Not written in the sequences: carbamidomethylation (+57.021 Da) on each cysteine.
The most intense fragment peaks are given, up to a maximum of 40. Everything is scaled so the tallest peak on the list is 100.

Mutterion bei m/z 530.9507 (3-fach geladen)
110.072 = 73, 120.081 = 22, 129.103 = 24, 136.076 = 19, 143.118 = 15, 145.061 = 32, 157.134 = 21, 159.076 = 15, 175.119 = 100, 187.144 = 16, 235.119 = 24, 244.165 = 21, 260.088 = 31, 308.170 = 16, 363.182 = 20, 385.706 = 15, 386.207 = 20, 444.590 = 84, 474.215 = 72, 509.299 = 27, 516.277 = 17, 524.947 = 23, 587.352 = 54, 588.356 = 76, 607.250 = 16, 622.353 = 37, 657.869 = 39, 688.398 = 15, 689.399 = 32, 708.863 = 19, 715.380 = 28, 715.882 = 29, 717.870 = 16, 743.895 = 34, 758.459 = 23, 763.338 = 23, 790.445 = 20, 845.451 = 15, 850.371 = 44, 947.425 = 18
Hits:
1. SGDASRPTIFRVER	90%
Modifications: none; Formula: C67H111N23O22; Calculated monoisotopic mass: 1589.8274 Da; Explained intensity: 48%; Backbone bonds with an ion: 5 of 13; Protein match: Acyl-CoA thioesterase (FRAAL4767, Q0RGH9); Taxon: Frankia alni; Precursor neutral mass: 1589.830 Da
Marked peaks: immonium F = 120.081, b2 = 145.061, y1 = 175.119, b3 = 260.088, y3-17 = 386.207, y11(3+) = 444.590, y8(2+) = 509.299, parent-18(3+) = 524.947, y9(2+) = 587.352, y10-17(2+) = 622.353, y11-17(2+) = 657.869, y5-18 = 688.398, b13(2+) = 708.863, y12-17(2+) = 715.380, y12-17(2+)+i = 715.882, y13-17(2+) = 743.895

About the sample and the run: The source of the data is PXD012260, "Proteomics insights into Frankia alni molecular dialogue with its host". This sample is of Frankia alni ACN14a origin. Sample conditions: strain: ACN14a. For digestion, trypsin was used. MS used: Q Exactive.